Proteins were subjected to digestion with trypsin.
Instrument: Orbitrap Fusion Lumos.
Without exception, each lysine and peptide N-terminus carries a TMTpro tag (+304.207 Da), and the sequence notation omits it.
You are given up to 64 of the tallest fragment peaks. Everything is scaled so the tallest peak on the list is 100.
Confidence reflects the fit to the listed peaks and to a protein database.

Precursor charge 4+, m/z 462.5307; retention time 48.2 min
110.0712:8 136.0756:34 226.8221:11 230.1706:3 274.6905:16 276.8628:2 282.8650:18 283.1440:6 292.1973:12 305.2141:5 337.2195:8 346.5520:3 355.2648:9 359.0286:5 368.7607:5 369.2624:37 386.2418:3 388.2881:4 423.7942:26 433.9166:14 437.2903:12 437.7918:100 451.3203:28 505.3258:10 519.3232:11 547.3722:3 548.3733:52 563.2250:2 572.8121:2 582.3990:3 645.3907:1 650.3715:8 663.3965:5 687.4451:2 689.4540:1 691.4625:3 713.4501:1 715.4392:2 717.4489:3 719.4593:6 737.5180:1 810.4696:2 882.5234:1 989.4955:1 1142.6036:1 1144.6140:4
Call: KHYFDPK
Match confidence: 99%
Elemental formula: C69[13C]21H138N14[15N]6O20; Monoisotopic mass: 1846.0923 Da; Precursor mass error: +0.8 ppm; Share of listed intensity explained: 69%; Residues the ladder does not order: none
Peak identities: 110.0712 (imm. H) | 136.0756 (imm. Y) | 274.6905 (y2^2) | 292.1973 (b2^3) | 305.2141 (whole tag) | 346.5520 (b3^3) | 369.2624 (b1^2) | 433.9166 (b5^3) | 437.7918 (b2^2) | 451.3203 (y1) | 519.3232 (b3^2) | 548.3733 (y2) | 563.2250 (int. HYFD) | 645.3907 (y3-18) | 650.3715 (b5^2) | 663.3965 (y3) | 737.5180 (b1) | 810.4696 (y4)